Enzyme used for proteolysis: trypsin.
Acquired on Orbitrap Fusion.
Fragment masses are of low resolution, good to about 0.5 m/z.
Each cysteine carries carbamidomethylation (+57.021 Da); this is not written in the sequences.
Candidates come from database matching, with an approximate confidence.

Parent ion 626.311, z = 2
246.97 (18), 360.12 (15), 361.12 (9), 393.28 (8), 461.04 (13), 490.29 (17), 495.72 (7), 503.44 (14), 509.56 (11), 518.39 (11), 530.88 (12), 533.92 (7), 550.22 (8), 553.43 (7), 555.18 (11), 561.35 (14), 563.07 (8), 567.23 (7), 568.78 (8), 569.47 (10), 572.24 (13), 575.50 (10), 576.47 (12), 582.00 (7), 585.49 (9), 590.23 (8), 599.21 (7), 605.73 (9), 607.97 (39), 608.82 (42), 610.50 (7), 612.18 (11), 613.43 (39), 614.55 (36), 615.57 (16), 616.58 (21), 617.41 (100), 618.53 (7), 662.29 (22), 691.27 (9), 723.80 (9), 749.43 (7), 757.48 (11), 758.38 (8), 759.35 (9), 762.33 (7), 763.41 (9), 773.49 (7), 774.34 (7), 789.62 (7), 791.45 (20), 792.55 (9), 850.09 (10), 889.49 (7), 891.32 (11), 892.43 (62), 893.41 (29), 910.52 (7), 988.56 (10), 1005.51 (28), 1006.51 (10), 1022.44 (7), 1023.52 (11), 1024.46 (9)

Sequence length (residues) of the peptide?
Number of residues: 11.

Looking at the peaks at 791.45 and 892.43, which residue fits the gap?
Subtraction gives 100.98, which matches the residue mass of threonine (T) (101.05).

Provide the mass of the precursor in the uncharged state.
1250.607 Da, from (m/z − 1.00728) × 2.

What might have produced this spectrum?
DMITETAETLK (secure)

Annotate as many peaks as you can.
{"490.29": "y4", "561.35": "y5", "662.29": "y6", "791.45": "y7", "892.43": "y8", "1005.51": "y9", "503.44": "y9^2", "568.78": "y10^2", "246.97": "b2", "360.12": "b3", "461.04": "b4", "590.23": "b5", "691.27": "b6", "762.33": "b7", "891.32": "b8", "773.49": "y7-H2O", "774.34": "y7-NH3", "988.56": "y9-NH3", "572.24": "b5-H2O", "617.41": "precursor-H2O^2", "792.55": "y7+i", "893.41": "y8+i", "1006.51": "y9+i"}